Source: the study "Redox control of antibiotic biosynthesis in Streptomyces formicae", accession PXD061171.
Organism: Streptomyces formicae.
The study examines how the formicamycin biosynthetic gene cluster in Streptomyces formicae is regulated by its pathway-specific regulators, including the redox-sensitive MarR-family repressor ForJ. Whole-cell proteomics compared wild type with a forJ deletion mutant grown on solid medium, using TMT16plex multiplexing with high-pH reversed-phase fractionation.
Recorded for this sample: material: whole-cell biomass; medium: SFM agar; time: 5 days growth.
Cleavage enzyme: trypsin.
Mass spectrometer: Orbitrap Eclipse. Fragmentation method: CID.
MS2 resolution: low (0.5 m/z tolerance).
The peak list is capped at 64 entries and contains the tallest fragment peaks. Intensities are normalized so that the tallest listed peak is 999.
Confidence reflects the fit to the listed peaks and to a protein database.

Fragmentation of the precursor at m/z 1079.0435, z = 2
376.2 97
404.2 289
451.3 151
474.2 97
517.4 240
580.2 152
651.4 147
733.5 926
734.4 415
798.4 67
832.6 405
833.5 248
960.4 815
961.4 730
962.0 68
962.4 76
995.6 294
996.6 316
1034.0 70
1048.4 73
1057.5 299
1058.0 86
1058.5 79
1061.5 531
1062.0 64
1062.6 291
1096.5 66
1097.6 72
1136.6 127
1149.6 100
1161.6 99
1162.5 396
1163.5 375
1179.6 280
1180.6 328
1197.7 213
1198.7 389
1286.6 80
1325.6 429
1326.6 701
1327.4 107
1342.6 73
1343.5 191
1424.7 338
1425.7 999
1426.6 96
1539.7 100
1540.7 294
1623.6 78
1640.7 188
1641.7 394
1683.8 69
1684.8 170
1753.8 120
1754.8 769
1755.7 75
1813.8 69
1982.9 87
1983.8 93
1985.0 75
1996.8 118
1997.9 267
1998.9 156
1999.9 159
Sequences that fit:
- [TMTpro]-VLTDVYTTPGGC[Carbamidomethyl]DEAVR 99%
Explained intensity: 43%; Observed mass: 2156.072 Da
Peak annotations:
376.2	a1
404.2	b1
474.2	y4
517.4	b2
733.5	b4
734.4	b4 M+1
832.6	b5
833.5	b5 M+1
960.4	y9
995.6	b6
1061.5	y10
1096.5	b7
1162.5	y11
1179.6	b8-H2O
1197.7	b8
1325.6	y12
1424.7	y13
1539.7	y14
1623.6	y15-NH3
1640.7	y15
1683.8	b13
1753.8	y16
1982.9	b16
1983.8	b16 M+1